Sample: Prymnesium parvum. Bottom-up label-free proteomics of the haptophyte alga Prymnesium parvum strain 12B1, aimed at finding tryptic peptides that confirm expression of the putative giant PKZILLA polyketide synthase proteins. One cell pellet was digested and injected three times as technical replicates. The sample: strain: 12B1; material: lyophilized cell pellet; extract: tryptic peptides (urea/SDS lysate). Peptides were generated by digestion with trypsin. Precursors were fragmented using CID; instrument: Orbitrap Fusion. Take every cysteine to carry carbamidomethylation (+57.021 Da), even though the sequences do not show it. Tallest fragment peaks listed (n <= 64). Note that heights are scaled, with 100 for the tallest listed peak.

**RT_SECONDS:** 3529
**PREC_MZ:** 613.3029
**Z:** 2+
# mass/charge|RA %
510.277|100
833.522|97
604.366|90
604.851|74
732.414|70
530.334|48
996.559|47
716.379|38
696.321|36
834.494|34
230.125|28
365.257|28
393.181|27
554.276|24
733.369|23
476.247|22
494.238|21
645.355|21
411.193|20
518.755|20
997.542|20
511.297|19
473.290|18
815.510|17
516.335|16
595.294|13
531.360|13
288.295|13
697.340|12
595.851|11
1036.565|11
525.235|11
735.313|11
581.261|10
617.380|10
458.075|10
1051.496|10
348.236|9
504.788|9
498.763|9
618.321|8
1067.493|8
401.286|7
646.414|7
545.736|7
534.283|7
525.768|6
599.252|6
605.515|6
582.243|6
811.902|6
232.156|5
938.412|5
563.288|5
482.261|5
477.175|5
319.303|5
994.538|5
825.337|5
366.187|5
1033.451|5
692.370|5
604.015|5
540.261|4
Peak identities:
401.286	y3
516.335	y4
645.355	y5
732.414	y6
498.763	y8^2
534.283	y9^2
230.125	b3
393.181	b4
494.238	b5
581.261	b6
825.337	b8
938.412	b9
1051.496	b10
525.768	y9-17^2
554.276	y10-17^2
1033.451	b10-18
Putative peptide: TGAYTSEDLIR
P(correct): 99%
Modifications: none
Error: -6.0 ppm
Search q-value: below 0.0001
Species: Prymnesium parvum